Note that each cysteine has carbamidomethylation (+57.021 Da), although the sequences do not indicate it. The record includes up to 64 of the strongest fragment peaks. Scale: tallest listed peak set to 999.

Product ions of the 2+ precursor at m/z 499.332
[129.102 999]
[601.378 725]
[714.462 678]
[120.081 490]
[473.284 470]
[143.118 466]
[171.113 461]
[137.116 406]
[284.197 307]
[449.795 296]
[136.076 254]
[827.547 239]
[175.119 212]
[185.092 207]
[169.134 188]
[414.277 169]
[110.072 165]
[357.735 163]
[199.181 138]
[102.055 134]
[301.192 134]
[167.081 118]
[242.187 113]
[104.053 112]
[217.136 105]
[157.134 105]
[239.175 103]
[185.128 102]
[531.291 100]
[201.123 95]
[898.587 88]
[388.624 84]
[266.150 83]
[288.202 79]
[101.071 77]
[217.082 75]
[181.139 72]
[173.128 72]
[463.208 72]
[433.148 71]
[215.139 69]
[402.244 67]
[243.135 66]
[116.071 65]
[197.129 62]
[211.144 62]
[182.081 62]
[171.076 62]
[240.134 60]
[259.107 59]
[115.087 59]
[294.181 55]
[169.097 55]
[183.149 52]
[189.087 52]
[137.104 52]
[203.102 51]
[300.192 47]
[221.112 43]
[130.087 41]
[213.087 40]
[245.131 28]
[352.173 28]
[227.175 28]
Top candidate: VAILKANLR - 0.99
PTMs: none
Molecular formula: C45H84N14O11
Theoretical neutral mass: 996.6444 Da
Share of listed intensity explained: 49%
Bond coverage: 8 of 8
Taxon: Homo sapiens
Residues the ladder does not order: none
What each peak is:
mz,ion
143.118,a2
157.134,int. AI-28
171.113,b2
175.119,y1
185.128,int. AI
199.181,int. IL-28
227.175,int. IL
242.187,int. LK
284.197,b3
288.202,y2
301.192,y5^2
357.735,y6^2
402.244,y3
414.277,y7^2
449.795,y8^2
473.284,y4
601.378,y5
714.462,y6
827.547,y7
898.587,y8

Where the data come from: The sample analysed here came from Homo sapiens. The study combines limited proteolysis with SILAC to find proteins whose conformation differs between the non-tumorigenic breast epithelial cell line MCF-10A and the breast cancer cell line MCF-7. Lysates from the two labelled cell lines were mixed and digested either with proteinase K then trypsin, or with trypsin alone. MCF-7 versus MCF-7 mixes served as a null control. Sample conditions: strain: MCF-7; material: cell lysate; method: SILAC, Q Exactive; silac pair: MCF-7 vs MCF-7 control. Proteolysis was carried out with trypsin. The peptide ions were fragmented by HCD.